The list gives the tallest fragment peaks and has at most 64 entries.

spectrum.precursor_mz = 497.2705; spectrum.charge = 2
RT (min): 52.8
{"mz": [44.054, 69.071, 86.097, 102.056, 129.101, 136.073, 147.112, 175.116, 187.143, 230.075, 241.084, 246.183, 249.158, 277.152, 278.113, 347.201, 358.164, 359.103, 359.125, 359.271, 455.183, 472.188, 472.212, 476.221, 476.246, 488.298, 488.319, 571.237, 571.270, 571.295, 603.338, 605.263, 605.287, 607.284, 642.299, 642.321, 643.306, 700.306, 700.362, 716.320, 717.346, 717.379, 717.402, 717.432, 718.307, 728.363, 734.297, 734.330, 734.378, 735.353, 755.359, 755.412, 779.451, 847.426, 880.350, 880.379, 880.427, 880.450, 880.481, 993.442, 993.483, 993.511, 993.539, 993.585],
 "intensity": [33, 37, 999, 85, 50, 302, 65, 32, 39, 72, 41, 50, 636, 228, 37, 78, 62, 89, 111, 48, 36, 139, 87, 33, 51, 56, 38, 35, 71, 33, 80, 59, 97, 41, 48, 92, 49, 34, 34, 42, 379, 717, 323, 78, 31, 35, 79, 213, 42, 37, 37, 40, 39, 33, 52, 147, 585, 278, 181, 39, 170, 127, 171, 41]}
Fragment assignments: 147.112 -> y1 | 246.183 -> y2 | 359.271 -> y3 | 488.298 -> y4 | 603.338 -> y5 | 717.379 -> y6 | 880.450 -> y7 | 277.152 -> b2 | 847.426 -> b7 | 129.101 -> y1-H2O | 700.362 -> y6-NH3 | 249.158 -> a2 | 993.539 -> precursor | 230.075 -> int ND | 278.113 -> int YN | 358.164 -> int DEL | 359.125 -> int NDE | 472.212 -> int NDEL | 86.097 -> Imm-L/I | 102.056 -> Imm-E | 136.073 -> Imm-Y
Possible sequences:
1) IYNDELVK 99%
PTMs: none; Formula: C45H72N10O15; Calculated monoisotopic mass: 992.5179 Da; Error: +8.6 ppm; Explained intensity: 52%; Bonds covered: 7 of 7; Source protein: Dihydroorotase (pyrC, A5VHS2); Location: 13-20; Taxon: Limosilactobacillus reuteri; Neutral mass: 992.526 Da; Order taken from the database: none

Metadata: The sample: organism: Lactobacillus reuteri; strain: ATCC 23272; material: cell pellet; time: 60 h growth; medium: MRS broth, anaerobic. The digesting enzyme was trypsin. Spectra were acquired on TripleTOF 5600.